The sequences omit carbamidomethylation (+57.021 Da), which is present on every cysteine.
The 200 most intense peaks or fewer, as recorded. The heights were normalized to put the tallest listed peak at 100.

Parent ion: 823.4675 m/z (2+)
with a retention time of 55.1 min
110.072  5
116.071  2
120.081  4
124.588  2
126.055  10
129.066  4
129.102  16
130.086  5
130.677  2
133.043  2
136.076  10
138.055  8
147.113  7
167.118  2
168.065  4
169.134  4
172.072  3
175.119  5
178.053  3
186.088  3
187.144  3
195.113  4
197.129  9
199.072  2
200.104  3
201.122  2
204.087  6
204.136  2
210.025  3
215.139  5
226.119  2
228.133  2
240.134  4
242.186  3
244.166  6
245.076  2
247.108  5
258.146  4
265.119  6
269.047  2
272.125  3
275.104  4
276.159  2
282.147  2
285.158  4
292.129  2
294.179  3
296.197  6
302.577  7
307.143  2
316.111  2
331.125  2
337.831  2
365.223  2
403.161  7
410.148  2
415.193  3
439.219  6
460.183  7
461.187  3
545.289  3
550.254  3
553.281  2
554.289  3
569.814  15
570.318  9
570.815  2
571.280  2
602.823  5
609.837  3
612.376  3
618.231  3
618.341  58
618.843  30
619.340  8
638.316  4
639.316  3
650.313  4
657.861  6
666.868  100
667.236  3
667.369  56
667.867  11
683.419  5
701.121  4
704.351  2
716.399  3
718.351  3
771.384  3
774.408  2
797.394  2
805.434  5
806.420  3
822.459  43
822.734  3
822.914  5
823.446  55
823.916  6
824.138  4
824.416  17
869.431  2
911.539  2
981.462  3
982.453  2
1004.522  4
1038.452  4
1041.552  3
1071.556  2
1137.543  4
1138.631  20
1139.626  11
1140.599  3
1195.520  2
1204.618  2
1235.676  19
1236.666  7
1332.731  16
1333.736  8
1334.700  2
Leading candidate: LTVPPPSGVDRPVSPK (prob. 0.99)
Molecular formula: C74H124N20O22
Calculated mass: 1644.9199 Da
Error: +0.3 ppm
Matched intensity: 52%
Bonds covered: 7 of 15
Source protein: GMP synthase (glutamine-hydrolyzing) (GEV33_011216, A0A8J6HC16)
Location: 1606-1621
Protein's organism: Tenebrio molitor
Residues whose order the peaks leave open: L1-T2, P6-D10, R11-S14
Annotated peaks: 147.11 = y1, 244.17 = y2, 683.42 = y6, 1138.63 = y11, 569.81 = y11++, 1235.68 = y12, 618.34 = y12++, 1332.73 = y13, 666.87 = y13++, 716.40 = y14++, 215.14 = b2, 129.10 = y1-H2O, 130.09 = y1-NH3, 657.86 = y13-H2O++, 197.13 = b2-H2O, 296.20 = b3-H2O, 187.14 = a2, 167.12 = int. PP-CO, 195.11 = int. PP, 201.12 = int. TV, 272.13 = int. GVD, 282.15 = int. PPS, 294.18 = int. VPP, 570.32 = y11++ M+1, 570.82 = y11++ M+2, 618.84 = y12++ M+1, 619.34 = y12++ M+2, 667.37 = y13++ M+1, 667.87 = y13++ M+2, 1139.63 = y11 M+1, 1333.74 = y13 M+1

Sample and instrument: The analysed material came from Tenebrio molitor. The sample: material: ovary; time: 1 days post-eclosion. Proteins were proteolysed with trypsin. Setup: Q Exactive HF, HCD.